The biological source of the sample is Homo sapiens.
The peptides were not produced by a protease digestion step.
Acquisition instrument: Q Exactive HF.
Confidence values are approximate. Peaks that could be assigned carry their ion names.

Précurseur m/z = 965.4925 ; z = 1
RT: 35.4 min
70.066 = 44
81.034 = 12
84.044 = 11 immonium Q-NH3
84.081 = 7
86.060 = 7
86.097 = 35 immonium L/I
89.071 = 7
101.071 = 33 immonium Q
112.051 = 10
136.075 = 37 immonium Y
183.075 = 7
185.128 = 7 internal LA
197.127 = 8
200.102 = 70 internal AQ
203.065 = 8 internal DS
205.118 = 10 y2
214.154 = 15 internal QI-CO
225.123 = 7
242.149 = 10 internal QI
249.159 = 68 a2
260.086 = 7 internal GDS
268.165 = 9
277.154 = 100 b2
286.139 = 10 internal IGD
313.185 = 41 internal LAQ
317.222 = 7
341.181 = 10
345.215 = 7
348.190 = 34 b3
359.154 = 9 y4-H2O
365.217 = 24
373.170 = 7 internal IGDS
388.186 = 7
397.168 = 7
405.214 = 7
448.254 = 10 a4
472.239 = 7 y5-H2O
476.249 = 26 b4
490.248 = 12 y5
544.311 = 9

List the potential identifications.
1) YLAQIGDSV | 0.98

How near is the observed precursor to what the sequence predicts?
-1.4 ppm, based on a calculated m/z of 965.4938.

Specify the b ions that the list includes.
b2, b3 and b4.

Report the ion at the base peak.
m/z 277.154 is assigned as b2, that is, the first 2 residues (YL), charge 1+.